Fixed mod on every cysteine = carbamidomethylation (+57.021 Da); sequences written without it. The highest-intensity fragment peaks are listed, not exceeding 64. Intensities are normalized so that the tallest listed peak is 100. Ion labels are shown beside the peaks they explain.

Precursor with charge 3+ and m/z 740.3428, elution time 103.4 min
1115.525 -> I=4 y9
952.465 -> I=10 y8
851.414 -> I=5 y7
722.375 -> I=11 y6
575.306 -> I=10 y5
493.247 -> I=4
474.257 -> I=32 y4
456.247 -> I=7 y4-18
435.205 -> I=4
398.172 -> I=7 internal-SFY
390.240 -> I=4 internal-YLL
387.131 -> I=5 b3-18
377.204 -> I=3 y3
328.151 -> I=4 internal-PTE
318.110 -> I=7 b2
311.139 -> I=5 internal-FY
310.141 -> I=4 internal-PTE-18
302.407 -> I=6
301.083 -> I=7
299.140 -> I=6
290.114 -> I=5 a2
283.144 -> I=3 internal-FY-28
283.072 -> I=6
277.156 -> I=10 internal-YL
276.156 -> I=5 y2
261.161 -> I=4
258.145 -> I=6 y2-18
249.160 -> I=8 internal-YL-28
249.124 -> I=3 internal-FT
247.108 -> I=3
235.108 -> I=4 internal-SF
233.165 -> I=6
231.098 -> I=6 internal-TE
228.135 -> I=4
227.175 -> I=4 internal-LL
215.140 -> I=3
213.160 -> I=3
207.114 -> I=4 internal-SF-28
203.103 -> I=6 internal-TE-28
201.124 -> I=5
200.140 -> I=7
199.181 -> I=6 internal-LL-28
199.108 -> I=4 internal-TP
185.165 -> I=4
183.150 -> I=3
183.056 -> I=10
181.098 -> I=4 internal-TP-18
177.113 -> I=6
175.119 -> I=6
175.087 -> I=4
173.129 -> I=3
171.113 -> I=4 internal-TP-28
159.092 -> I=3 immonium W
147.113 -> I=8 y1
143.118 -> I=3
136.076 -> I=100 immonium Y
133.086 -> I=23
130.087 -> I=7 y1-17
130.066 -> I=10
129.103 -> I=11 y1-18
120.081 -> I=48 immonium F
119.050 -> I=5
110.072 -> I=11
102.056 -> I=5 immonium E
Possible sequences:
1) DW[Oxidation]SFYLLYYTEFTPTEK	75%

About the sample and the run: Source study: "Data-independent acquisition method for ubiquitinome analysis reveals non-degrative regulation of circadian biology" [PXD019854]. Material from Homo sapiens was analysed. The sample: strain: U2OS; material: cells; treatment: MG132 (proteasome inhibitor); dose: 10 µM; time: 4 h; medium: DMEM with 10% fetal bovine serum; extract: diGly (K-ε-GG) antibody enrichment; fraction: pool P1. The protein sample was treated with trypsin for digestion. Instrument: Q Exactive; fragmentation: HCD.